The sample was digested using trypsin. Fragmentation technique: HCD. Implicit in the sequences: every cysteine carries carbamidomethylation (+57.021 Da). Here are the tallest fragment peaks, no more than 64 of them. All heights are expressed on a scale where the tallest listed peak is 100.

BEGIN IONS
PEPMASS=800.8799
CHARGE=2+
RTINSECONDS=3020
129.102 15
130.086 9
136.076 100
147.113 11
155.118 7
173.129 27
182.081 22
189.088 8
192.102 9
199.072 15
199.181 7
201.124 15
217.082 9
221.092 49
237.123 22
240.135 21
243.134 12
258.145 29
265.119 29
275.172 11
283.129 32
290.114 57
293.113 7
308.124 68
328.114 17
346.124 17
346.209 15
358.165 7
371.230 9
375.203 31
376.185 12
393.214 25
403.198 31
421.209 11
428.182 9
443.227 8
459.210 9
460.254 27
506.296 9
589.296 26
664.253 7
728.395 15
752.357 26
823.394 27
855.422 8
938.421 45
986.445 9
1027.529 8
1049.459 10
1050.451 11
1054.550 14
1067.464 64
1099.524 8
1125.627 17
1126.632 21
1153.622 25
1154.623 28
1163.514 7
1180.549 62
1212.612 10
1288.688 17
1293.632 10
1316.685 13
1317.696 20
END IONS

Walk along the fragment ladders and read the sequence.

The neutral mass calculated from the precursor m/z 800.8799 and charge 2+ is 1599.745 Da.

y fragments, read from the C-terminus, starting with one water and one proton (19.018):
y1 147.113: +128.095 = K
y2 275.172: +128.059 = Q
y3 346.209: +71.037 = A
y4 460.254: +114.045 = N
y5 589.296: +129.042 = E
y6 752.357: +163.061 = Y
y7 823.394: +71.037 = A
y8 938.421: +115.027 = D
y9 1067.464: +129.043 = E
y10 1180.549: +113.085 = L/I
y11 1293.632: +113.083 = L/I
Remainder from the last y ion to MH+: 307.12 = unidentified residues

b ladder as read from the N-terminus, with a proton (1.007) as the base:
b2 221.092: +220.085 = a gap that may be G + Y (this step gives no order)
b3 308.124: +87.032 = S
b4 421.209: +113.085 = L/I

That gives [gap 220.085]SLLEDAYENAQK; these steps do not settle the rest. Mass does not tell L from I, so L stands for either.

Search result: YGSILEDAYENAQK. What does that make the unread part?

220.085 Da is YG, whose residues add up to 220.085.
The whole peptide comes to 1599.742 Da, against 1599.745 measured.

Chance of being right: 0.99
Fragment ions:
Y immonium: 136.076
b3: 308.124
y9: 1067.464
y10: 1180.549
b3-H2O: 290.114
b2: 221.092
y8: 938.421
b4-H2O: 403.198
internal YE-CO: 265.119
y2-NH3: 258.145
y4: 460.254
y7: 823.394
internal SI-CO: 173.129
y5: 589.296
y6: 752.357
a4: 393.214
y3: 346.209
y1-H2O: 129.102
internal SI: 201.124
internal LE: 243.134
b4: 421.209
y2: 275.172
y1: 147.113
y11: 1293.632
y9-H2O: 1049.459
internal GSIL: 371.230
y1-NH3: 130.086
y4-NH3: 443.227
y10-NH3: 1163.514
internal YE: 293.113